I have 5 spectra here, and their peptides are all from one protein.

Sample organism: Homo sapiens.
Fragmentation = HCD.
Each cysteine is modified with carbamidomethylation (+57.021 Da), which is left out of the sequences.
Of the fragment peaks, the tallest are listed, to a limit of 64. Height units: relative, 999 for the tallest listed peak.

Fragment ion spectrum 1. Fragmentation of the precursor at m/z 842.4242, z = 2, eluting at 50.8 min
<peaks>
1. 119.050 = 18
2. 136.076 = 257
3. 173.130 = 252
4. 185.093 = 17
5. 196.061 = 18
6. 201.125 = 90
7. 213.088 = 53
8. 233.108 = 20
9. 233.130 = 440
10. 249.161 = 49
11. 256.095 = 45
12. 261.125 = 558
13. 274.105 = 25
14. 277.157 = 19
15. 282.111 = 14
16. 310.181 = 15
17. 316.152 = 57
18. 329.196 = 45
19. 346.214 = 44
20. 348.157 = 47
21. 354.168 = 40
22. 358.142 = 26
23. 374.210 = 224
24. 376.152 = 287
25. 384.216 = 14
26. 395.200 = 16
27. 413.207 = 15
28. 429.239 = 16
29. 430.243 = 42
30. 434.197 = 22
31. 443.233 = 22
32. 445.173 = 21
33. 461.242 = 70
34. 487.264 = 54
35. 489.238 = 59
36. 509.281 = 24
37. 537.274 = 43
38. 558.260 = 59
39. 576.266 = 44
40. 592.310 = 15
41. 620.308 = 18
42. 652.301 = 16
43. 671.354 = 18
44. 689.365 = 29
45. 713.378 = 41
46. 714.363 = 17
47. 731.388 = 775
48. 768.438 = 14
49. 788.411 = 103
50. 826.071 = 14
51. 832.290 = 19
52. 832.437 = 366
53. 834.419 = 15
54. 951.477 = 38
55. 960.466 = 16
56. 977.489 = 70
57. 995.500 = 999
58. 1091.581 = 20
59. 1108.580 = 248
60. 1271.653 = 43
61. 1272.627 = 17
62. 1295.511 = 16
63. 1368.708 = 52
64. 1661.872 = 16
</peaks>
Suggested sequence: SIDPYIYTPFGTGPR
Estimated probability: 0.99
Peak identities: 136.076 [imm. Y], 173.130 [a2], 185.093 [internal DP-28], 201.125 [b2], 213.088 [internal DP], 233.130 [internal PY-28], 249.161 [internal YI-28], 261.125 [internal PY], 277.157 [internal YI], 316.152 [b3], 329.196 [y3], 374.210 [internal PYI], 376.152 [internal DPY], 413.207 [b4], 430.243 [y4], 487.264 [y5], 489.238 [internal IDPY], 537.274 [internal PYIY], 558.260 [b5-18], 576.266 [b5], 713.378 [y7-18], 714.363 [y7-17], 731.388 [y7], 832.437 [y8], 977.489 [y9-18], 995.500 [y9], 1108.580 [y10], 1271.653 [y11], 1368.708 [y12]

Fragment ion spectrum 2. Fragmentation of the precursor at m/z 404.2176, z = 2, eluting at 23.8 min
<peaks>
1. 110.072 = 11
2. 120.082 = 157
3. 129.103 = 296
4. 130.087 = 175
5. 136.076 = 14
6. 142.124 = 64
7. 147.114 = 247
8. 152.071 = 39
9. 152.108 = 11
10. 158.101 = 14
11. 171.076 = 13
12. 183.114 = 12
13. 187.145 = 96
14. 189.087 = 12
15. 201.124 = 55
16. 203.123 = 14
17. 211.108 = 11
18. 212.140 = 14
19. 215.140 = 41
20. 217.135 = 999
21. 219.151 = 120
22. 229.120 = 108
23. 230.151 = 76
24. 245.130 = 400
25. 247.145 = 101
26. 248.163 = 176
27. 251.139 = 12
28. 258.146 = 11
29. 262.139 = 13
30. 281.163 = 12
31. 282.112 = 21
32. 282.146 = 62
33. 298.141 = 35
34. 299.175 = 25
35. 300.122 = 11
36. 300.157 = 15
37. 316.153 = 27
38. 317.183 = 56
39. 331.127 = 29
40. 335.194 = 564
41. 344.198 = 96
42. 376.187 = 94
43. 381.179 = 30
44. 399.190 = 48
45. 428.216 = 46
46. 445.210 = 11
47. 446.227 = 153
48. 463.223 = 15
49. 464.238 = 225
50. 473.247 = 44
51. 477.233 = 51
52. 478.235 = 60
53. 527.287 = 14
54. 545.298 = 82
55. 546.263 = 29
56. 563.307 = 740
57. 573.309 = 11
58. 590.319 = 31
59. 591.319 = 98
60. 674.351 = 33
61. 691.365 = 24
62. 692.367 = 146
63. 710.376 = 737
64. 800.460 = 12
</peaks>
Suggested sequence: PFVESTK
Estimated probability: 0.99
Peak identities: 120.082 [imm. F], 129.103 [y1-18], 130.087 [y1-17], 147.114 [y1], 171.076 [internal ST-18], 189.087 [internal ST], 201.124 [internal VE-28], 211.108 [internal VE-18], 217.135 [a2], 219.151 [internal FV-28], 229.120 [internal VE], 230.151 [y2-18], 245.130 [b2], 247.145 [internal FV], 248.163 [y2], 298.141 [internal VES-18], 316.153 [internal VES], 317.183 [y3-18], 335.194 [y3], 344.198 [b3], 376.187 [internal FVE], 446.227 [y4-18], 463.223 [internal FVES], 464.238 [y4], 473.247 [b4], 545.298 [y5-18], 563.307 [y5], 692.367 [y6-18], 710.376 [y6]

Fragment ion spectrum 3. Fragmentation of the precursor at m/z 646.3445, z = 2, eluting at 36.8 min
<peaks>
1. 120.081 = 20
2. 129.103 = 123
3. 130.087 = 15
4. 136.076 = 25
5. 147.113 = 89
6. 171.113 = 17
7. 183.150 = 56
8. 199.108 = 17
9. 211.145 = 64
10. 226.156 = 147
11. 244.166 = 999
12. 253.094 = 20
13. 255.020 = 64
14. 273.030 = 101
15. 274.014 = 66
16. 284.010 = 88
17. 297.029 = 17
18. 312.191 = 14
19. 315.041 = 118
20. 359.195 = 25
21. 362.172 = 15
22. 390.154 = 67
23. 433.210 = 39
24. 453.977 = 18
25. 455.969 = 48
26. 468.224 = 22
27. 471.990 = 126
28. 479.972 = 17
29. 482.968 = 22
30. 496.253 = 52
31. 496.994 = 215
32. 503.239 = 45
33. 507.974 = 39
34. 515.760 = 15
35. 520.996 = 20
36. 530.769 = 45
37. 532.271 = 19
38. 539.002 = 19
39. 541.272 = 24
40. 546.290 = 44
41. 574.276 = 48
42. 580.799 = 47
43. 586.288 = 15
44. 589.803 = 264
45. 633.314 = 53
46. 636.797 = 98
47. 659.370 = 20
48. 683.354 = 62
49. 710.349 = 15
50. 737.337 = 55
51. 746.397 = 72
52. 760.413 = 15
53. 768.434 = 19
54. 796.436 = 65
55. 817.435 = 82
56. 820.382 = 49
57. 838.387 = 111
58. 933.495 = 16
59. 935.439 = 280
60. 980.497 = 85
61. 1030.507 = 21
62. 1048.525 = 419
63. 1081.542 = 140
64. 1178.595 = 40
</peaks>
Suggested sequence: IPTYALHHDPK
Estimated probability: 0.99
Peak identities: 129.103 [y1-18], 130.087 [y1-17], 136.076 [imm. Y], 147.113 [y1], 171.113 [internal PT-28], 183.150 [a2], 199.108 [internal PT], 211.145 [b2], 226.156 [y2-18], 244.166 [y2], 253.094 [internal HD], 312.191 [b3], 359.195 [y3], 362.172 [internal PTY], 390.154 [internal HHD], 433.210 [internal PTYA], 496.253 [y4], 503.239 [internal LHHD], 515.760 [b9-18(2+)], 532.271 [y9-18(2+)], 541.272 [y9(2+)], 546.290 [b5], 580.799 [y10-18(2+)], 589.803 [y10(2+)], 633.314 [y5], 659.370 [b6], 683.354 [internal PTYALH], 746.397 [y6], 796.436 [b7], 817.435 [y7], 933.495 [b8], 980.497 [y8], 1030.507 [b9-18], 1048.525 [b9], 1081.542 [y9], 1178.595 [y10]

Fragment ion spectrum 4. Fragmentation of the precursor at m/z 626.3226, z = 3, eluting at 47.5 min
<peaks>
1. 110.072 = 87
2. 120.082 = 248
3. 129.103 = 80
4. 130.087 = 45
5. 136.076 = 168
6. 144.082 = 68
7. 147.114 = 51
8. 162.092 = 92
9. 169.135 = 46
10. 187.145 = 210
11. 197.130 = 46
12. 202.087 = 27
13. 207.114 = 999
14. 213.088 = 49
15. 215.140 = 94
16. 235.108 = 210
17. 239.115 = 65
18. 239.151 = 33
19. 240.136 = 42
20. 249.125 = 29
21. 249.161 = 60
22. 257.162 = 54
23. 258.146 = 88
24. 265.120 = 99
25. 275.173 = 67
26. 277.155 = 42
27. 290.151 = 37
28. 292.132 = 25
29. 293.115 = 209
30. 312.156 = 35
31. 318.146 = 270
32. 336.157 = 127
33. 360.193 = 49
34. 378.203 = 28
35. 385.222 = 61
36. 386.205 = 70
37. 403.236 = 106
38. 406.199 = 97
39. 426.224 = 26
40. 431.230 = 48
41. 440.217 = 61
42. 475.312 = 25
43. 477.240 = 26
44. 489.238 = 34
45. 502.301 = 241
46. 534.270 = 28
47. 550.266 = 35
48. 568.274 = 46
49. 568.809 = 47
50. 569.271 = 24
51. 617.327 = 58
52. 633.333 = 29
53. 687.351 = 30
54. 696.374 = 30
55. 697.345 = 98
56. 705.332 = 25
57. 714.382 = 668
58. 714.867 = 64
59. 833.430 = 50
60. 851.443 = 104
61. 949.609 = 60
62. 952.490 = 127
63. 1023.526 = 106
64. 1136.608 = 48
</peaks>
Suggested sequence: SFTLYELATHPDVQQK
Estimated probability: 0.99
Peak identities: 110.072 [imm. H], 120.082 [imm. F], 129.103 [y1-18], 130.087 [y1-17], 136.076 [imm. Y], 147.114 [y1], 187.145 [internal TL-28], 197.130 [internal TL-18], 207.114 [a2], 213.088 [internal PD], 215.140 [internal TL], 235.108 [b2], 239.115 [internal TH], 249.125 [internal FT], 249.161 [internal LY-28], 257.162 [y2-18], 258.146 [y2-17], 265.120 [internal YE-28], 275.173 [y2], 277.155 [internal LY], 293.115 [internal YE], 312.156 [internal PDV], 318.146 [b3-18], 336.157 [b3], 360.193 [internal TLY-18], 378.203 [internal TLY], 385.222 [y3-18], 386.205 [y3-17], 403.236 [y3], 406.199 [internal LYE], 426.224 [y7(2+)], 431.230 [b4-18], 440.217 [internal PDVQ], 477.240 [internal YELA], 502.301 [y4], 568.274 [internal PDVQQ], 568.809 [y10(2+)], 617.327 [y5], 633.333 [y11(2+)], 696.374 [y6-18], 714.382 [y6], 714.867 [y12(2+)], 833.430 [y7-18], 851.443 [y7], 952.490 [y8], 1023.526 [y9], 1136.608 [y10]

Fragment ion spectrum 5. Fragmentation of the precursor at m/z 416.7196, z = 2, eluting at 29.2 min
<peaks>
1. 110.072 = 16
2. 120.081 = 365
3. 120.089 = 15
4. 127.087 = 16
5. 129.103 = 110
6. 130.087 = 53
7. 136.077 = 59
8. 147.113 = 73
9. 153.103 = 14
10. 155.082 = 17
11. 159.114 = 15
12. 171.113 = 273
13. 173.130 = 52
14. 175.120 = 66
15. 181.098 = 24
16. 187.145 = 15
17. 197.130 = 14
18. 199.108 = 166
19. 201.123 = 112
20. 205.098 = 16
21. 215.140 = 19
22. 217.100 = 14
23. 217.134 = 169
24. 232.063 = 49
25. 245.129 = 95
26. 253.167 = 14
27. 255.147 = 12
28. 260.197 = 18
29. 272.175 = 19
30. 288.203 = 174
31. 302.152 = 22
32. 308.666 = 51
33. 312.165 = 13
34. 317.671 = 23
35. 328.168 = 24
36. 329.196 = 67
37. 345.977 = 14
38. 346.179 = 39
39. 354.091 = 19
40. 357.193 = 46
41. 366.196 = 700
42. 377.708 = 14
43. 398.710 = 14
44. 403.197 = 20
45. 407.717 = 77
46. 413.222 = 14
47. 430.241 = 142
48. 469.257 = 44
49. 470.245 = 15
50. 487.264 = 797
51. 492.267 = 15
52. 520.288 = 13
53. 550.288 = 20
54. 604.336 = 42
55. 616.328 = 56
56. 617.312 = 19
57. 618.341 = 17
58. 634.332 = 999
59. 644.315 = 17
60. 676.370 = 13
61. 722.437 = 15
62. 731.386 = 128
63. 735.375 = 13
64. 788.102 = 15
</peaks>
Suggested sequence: TPFGTGPR
Estimated probability: 0.99
Peak identities: 120.081 [imm. F], 127.087 [internal GP-28], 155.082 [internal GP], 171.113 [a2], 175.120 [y1], 181.098 [b2-18], 199.108 [b2], 205.098 [internal FG], 217.134 [internal PF-28], 245.129 [internal PF], 255.147 [y2-17], 272.175 [y2], 302.152 [internal PFG], 308.666 [y6-18(2+)], 312.165 [y3-17], 317.671 [y6(2+)], 328.168 [b3-18], 329.196 [y3], 346.179 [b3], 357.193 [y7-18(2+)], 366.196 [y7(2+)], 403.197 [b4], 407.717 [precursor-18(2+)], 413.222 [y4-17], 430.241 [y4], 469.257 [y5-18], 487.264 [y5], 616.328 [y6-18], 617.312 [y6-17], 634.332 [y6], 731.386 [y7]

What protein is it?
Cytochrome P450 3A5 (CYP3A5, P20815).

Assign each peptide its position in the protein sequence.
PFVESTK (202-208), SFTLYELATHPDVQQK (315-330), IPTYALHHDPK (396-406), SIDPYIYTPFGTGPR (425-439), TPFGTGPR (432-439).

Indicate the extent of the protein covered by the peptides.
Sequence coverage: 49/502 residues, 10%.